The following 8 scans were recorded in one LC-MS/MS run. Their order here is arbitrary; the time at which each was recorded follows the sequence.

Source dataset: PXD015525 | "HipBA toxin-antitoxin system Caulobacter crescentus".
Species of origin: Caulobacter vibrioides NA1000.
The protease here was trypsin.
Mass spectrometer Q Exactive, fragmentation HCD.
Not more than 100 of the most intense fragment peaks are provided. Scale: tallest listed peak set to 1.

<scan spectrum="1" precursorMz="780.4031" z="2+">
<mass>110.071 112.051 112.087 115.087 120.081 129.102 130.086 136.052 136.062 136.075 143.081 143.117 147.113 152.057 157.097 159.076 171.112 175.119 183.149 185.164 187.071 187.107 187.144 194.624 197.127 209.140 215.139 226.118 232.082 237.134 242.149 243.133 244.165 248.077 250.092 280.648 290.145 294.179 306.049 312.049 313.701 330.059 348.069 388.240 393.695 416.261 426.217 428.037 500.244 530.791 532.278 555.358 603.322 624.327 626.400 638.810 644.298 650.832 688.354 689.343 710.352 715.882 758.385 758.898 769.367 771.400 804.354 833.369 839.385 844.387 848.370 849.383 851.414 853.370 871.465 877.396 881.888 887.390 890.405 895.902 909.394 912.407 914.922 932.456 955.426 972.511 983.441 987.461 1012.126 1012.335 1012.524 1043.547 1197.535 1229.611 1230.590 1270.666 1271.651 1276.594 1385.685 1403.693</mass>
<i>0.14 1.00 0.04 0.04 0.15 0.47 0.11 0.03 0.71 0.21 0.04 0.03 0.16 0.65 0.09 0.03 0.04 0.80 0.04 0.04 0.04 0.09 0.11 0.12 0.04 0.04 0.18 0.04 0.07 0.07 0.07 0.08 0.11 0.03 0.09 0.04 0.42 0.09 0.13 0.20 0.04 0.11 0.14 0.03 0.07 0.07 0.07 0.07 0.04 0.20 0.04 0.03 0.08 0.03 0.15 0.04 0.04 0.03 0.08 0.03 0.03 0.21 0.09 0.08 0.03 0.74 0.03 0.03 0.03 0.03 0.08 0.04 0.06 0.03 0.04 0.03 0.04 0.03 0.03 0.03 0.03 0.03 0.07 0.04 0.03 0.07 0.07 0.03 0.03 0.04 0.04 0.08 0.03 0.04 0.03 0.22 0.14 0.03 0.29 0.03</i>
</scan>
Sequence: ELAGEATVTRLEDR - 0.98
Fragment ions: R-17 immonium at 112.087, y1 at 175.119, a2 at 215.139, LAG internal at 242.149, b2 at 243.133, y2 at 290.145, b5 at 500.244, y9^2 at 530.791, y4 at 532.278, y12-17^2 at 650.832, y13^2 at 715.882, b8 at 771.400, y7-17 at 871.465, y8-17 at 972.511, y9-17 at 1043.547, y11-17 at 1229.611, b12 at 1270.666, b13 at 1385.685
RT: 20.5 min

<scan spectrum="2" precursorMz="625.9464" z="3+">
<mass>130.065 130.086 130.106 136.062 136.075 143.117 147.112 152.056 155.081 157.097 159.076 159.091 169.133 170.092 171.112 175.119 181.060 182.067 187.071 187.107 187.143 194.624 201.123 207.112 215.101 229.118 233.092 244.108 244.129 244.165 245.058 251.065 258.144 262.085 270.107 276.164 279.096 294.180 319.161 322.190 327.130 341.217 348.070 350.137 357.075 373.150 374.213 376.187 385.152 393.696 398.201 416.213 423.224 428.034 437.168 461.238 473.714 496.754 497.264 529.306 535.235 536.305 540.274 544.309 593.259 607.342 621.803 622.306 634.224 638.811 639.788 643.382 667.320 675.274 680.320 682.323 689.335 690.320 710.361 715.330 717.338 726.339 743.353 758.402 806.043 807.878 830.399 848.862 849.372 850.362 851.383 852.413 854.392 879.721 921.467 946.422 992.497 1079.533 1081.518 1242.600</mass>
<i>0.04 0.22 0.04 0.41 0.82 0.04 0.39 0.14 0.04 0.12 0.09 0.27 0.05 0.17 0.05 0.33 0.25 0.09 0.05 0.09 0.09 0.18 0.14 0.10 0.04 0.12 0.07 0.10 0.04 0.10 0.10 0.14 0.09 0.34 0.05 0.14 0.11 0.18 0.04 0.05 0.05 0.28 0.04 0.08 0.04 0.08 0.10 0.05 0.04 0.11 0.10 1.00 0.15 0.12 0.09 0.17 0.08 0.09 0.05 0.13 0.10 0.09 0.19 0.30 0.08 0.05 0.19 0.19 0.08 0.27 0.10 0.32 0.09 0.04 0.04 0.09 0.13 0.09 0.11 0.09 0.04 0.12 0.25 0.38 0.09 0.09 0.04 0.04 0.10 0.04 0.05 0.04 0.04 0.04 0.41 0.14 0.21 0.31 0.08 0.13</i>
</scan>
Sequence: NM[+15.9949]EGWYSAYDVKPGDK - 0.99
Fragment ions: y1-17 at 130.086, Y immonium at 136.075, y1 at 147.112, PG internal at 155.081, SA internal at 159.076, W immonium at 159.091, EG internal at 187.071, DV-28 internal at 187.107, DV internal at 215.101, GW internal at 244.108, y2-18 at 244.129, b2-17 at 245.058, b2 at 262.085, PGD internal at 270.107, YD internal at 279.096, y3 at 319.161, y6^2 at 322.190, b3-64 at 327.130, AYD internal at 350.137, EGW internal at 373.150, y4-18 at 398.201, y4 at 416.213, SAYD internal at 437.168, y8^2 at 461.238, y9^2 at 496.754, y10^2 at 540.274, y5 at 544.309, y11^2 at 621.803, y11^2 M+1 at 622.306, b5 at 634.224, y6 at 643.382, y13^2 at 743.353, y7 at 758.402, y14^2 at 807.878, y8 at 921.467, y9 at 992.497, y10 at 1079.533, y11 at 1242.600
RT: 21.3 min

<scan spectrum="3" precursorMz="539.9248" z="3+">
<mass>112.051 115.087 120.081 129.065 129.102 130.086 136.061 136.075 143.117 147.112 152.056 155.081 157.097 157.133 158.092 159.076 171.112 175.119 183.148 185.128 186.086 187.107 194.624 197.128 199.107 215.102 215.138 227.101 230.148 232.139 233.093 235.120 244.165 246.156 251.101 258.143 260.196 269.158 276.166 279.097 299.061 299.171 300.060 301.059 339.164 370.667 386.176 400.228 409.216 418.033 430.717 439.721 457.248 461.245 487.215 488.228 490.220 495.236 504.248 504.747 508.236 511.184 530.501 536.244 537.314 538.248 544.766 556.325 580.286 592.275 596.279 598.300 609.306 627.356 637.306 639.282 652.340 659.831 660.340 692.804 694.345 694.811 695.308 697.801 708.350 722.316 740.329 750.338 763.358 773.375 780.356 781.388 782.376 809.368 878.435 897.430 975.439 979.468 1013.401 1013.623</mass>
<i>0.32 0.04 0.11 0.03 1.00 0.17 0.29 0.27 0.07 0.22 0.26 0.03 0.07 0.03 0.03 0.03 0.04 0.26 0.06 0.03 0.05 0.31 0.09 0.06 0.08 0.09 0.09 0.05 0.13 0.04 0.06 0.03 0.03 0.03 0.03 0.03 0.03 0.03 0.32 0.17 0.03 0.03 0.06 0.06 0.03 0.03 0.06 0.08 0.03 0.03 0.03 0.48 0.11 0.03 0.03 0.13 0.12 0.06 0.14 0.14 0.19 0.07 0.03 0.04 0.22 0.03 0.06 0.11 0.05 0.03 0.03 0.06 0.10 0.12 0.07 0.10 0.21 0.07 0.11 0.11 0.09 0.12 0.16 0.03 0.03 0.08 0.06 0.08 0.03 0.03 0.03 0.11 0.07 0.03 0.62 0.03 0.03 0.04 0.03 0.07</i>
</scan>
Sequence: TKYDMTPEDYRAK - 0.99
Fragment ions: y1-18 at 129.102, y1-17 at 130.086, Y immonium at 136.075, y1 at 147.112, b2 at 230.148, y4^2 at 269.158, b6^2 at 370.667, y7-18^2 at 430.717, y7^2 at 439.721, b4-18 at 490.220, b4 at 508.236, YDMT internal at 511.184, y4 at 537.314, b5 at 639.282, y5 at 652.340, y11^2 at 694.811, y11^2 M+1 at 695.308, b6-18 at 722.316, b6 at 740.329, y12-17^2 at 750.338, y6 at 781.388, y7 at 878.435, y8 at 979.468
RT: 16.0 min

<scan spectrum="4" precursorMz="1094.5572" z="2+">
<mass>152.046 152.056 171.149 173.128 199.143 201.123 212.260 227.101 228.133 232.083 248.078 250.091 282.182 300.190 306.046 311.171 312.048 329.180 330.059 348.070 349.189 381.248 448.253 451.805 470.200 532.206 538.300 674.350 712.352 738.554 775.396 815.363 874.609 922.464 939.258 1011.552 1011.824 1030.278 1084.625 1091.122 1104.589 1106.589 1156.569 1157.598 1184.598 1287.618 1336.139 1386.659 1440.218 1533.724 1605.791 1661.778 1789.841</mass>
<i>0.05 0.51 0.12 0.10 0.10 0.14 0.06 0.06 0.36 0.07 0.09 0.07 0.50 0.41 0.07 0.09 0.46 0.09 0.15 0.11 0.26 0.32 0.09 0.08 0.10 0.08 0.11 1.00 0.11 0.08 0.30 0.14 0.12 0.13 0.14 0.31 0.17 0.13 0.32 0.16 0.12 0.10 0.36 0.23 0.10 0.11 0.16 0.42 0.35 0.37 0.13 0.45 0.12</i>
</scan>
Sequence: VVTVQGAFTESFFTPEVAMK - 0.99
Fragment ions: a2 at 171.149, VT-28 internal at 173.128, b2 at 199.143, VT internal at 201.123, PE internal at 227.101, VQ internal at 228.133, b3-18 at 282.182, b3 at 300.190, TVQ-18 internal at 311.171, TVQ internal at 329.180, y3 at 349.189, b4-18 at 381.248, y4 at 448.253, y6 at 674.350, y7 at 775.396, y8 at 922.464, y10 at 1156.569, y12 at 1386.659, y13 at 1533.724, y15 at 1661.778, y16 at 1789.841
RT: 32.1 min

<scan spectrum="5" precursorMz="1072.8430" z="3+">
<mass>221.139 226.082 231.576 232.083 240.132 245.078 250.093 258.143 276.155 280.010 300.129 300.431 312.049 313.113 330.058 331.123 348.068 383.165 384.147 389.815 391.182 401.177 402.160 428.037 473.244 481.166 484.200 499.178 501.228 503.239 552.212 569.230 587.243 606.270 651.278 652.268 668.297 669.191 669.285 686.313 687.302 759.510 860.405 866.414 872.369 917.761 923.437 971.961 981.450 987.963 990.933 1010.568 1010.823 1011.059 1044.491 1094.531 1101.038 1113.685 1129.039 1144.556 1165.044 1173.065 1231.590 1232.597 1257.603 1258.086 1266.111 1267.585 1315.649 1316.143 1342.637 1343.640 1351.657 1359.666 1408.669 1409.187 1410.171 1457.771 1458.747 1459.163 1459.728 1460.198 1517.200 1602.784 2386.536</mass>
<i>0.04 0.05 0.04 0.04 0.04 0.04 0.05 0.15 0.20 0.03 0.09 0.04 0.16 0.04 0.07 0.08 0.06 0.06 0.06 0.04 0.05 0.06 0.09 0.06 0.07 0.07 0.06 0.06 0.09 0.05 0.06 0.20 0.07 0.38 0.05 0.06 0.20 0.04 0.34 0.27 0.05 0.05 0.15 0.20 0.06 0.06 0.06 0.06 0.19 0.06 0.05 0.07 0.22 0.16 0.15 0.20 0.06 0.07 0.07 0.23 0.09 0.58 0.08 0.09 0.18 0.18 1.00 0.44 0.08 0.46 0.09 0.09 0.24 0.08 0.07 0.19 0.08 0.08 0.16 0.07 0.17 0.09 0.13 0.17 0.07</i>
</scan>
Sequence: GQNTDAVWGSILENEGSVQHLDFLSQDEK - 0.99
Fragment ions: DE internal at 245.078, y2-18 at 258.143, y2 at 276.155, b3 at 300.129, NTD-18 internal at 313.113, NTD internal at 331.123, b4-18 at 383.165, b4-17 at 384.147, y3 at 391.182, b4 at 401.177, NTDA internal at 402.160, b5-17 at 499.178, y4-18 at 501.228, b6-18 at 569.230, b6 at 587.243, y5 at 606.270, b7-18 at 668.297, b7-17 at 669.285, b7 at 686.313, y7 at 866.414, y16^2 at 923.437, y8 at 981.450, y17^2 at 987.963, y18^2 at 1044.491, y9 at 1094.531, y19^2 at 1101.038, y20^2 at 1144.556, y21^2 at 1173.065, y10 at 1231.590, y10 M+1 at 1232.597, y22-17^2 at 1257.603, y22^2 at 1266.111, y23^2 at 1315.649, y11-17 at 1342.637, y11-17 M+1 at 1343.640, y11 at 1359.666, y25^2 at 1408.669, y12 at 1458.747, y14 at 1602.784
RT: 31.3 min

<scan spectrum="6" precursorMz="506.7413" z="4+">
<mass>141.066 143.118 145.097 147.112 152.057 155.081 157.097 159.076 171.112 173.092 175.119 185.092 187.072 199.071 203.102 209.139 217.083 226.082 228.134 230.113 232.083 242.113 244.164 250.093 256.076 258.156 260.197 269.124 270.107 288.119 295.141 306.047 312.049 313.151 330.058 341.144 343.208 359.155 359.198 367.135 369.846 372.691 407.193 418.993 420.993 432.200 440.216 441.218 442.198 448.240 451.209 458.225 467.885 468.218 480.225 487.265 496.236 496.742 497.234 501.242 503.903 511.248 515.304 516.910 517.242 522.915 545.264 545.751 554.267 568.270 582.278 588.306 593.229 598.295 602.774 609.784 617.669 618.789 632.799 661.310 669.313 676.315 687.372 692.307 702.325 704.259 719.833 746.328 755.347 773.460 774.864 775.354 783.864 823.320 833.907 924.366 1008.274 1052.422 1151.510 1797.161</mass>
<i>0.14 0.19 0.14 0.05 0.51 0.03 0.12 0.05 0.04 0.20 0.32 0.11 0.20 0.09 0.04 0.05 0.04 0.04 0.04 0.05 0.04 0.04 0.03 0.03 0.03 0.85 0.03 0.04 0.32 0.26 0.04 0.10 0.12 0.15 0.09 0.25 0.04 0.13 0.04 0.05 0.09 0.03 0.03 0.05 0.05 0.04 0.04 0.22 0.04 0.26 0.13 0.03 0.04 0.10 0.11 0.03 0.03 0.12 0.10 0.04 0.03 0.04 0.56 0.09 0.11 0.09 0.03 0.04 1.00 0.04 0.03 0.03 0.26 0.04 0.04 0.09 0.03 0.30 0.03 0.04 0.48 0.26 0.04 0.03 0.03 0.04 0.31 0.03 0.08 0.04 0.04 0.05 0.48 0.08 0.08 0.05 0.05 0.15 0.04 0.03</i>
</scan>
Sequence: ADTAVGATTEPEHGGDPSRR - 0.99
Fragment ions: AV-28 internal at 143.118, TA-28 internal at 145.097, TA-18 internal at 155.081, VG internal at 157.097, a2 at 159.076, AV internal at 171.112, TA internal at 173.092, y1 at 175.119, PS internal at 185.092, b2 at 187.072, DT-18 internal at 199.071, TT internal at 203.102, DT internal at 217.083, AVG internal at 228.134, GAT internal at 230.113, y4^2 at 258.156, b3-18 at 270.107, b3 at 288.119, b4-18 at 341.144, b4 at 359.155, HGGD internal at 367.135, y10^3 at 369.846, y7^2 at 372.691, b5-18 at 440.216, y8^2 at 441.218, b5 at 458.225, y13^3 at 480.225, y9-18^2 at 496.742, b6-18 at 497.234, y14^3 at 503.903, y4 at 515.304, y15^3 at 522.915, y10-18^2 at 545.264, y10-17^2 at 545.751, y10^2 at 554.267, b7-18 at 568.270, PEHGGD internal at 593.229, y11-18^2 at 609.784, y11^2 at 618.789, y13^2 at 719.833, b16-18^2 at 746.328, y14^2 at 755.347, y15-18^2 at 774.864, y15-17^2 at 775.354, y15^2 at 783.864
RT: 11.3 min

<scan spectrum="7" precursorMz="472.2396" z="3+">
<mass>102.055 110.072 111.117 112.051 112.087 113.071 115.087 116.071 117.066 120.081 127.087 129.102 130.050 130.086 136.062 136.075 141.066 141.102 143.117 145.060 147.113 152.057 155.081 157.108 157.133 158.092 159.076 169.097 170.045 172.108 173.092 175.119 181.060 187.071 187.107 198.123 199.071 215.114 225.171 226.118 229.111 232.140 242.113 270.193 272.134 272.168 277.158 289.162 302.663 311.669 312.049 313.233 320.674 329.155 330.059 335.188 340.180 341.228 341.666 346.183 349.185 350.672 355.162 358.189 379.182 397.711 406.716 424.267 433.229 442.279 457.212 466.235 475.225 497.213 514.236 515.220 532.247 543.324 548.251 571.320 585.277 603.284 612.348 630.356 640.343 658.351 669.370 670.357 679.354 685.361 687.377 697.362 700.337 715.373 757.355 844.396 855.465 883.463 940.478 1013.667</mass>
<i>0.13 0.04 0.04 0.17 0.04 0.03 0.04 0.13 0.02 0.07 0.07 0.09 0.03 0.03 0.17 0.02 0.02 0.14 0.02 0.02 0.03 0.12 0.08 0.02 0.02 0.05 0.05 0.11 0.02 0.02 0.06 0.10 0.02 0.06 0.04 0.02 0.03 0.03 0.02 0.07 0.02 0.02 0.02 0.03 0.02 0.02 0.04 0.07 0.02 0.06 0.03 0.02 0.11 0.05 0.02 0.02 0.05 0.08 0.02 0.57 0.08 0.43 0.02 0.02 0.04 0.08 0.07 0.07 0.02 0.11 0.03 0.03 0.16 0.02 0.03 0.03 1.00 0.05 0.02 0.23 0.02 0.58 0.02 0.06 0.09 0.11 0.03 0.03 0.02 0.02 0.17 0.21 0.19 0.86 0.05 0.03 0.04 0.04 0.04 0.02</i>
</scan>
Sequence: RLATESGPAGEGGGR - 0.99
Fragment ions: E immonium at 102.055, R-17 immonium at 112.087, SG-28 internal at 117.066, b2-17^2 at 127.087, PA-28 internal at 141.102, SG internal at 145.060, GP internal at 155.081, y1-18 at 157.108, y1-17 at 158.092, GE-28 internal at 159.076, PA internal at 169.097, AT internal at 173.092, y1 at 175.119, GE internal at 187.071, y2-17 at 215.114, GPA internal at 226.118, y5-18^2 at 229.111, y2 at 232.140, SGP internal at 242.113, b2 at 270.193, y3-17 at 272.134, b5-18^2 at 277.158, y3 at 289.162, a3 at 313.233, b6-18^2 at 320.674, y4-17 at 329.155, b3 at 341.228, y8-18^2 at 341.666, y4 at 346.183, b7-18^2 at 349.185, y8^2 at 350.672, PAGE internal at 355.162, b7^2 at 358.189, y9^2 at 379.182, b8-18^2 at 397.711, b8^2 at 406.716, b4-18 at 424.267, b9-18^2 at 433.229, b4 at 442.279, y5-18 at 457.212, precursor-18^3 at 466.235, y5 at 475.225, y6-18 at 514.236, y6-17 at 515.220, y6 at 532.247, a5 at 543.324, b5 at 571.320, y7-18 at 585.277, y7 at 603.284, a6 at 630.356, b6-18 at 640.343, b6 at 658.351, a7 at 687.377, b7-18 at 697.362, y8 at 700.337, b7 at 715.373, y9 at 757.355, y10 at 844.396, a9 at 855.465, b9 at 883.463, b10 at 940.478
RT: 10.9 min

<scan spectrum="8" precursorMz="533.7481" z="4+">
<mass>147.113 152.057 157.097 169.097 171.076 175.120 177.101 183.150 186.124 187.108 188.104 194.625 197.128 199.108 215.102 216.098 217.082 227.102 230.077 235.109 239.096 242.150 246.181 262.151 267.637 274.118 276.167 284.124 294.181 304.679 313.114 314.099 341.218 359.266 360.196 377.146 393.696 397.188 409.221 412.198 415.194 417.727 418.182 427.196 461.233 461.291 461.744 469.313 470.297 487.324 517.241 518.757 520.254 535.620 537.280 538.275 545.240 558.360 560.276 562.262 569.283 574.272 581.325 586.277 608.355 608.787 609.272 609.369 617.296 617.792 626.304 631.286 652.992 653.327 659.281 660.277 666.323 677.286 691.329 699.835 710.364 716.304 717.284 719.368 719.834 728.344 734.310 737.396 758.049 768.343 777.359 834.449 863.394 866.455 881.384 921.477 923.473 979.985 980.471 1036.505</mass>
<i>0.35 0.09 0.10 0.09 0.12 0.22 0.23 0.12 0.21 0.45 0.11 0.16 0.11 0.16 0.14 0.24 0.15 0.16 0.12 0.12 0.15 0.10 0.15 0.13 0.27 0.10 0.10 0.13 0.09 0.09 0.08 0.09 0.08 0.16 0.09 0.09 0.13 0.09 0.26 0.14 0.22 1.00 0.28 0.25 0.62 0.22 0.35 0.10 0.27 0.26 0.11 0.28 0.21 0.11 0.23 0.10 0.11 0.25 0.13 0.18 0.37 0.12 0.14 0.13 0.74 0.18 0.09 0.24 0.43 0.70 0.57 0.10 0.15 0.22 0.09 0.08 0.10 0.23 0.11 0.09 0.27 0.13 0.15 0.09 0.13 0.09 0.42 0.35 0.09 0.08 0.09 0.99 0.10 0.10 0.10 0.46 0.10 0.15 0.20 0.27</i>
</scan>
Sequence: GKNDFDGFNTDSPEFGRTK - 0.99
Fragment ions: y1 at 147.113, b2-17 at 169.097, b2 at 186.124, NT-28 internal at 188.104, PE-28 internal at 199.108, NT internal at 216.098, TD internal at 217.082, PE internal at 227.102, ND internal at 230.077, y5^2 at 304.679, y6-18^2 at 360.196, NDF internal at 377.146, b4-18 at 397.188, b4 at 415.194, y7^2 at 417.727, y9^2 at 518.757, b5-17 at 545.240, y10-18^2 at 560.276, b5 at 562.262, y10^2 at 569.283, y5 at 608.355, y11-18^2 at 617.296, y11-17^2 at 617.792, y11^2 at 626.304, b6-18 at 659.281, b6 at 677.286, y12-17^2 at 691.329, y12^2 at 699.835, b7-18 at 716.304, b7-17 at 717.284, y13-17^2 at 719.834, y13^2 at 728.344, b7 at 734.310, y6 at 737.396, y7 at 834.449, b8 at 881.384, y8 at 921.477, y9 at 1036.505
RT: 20.8 min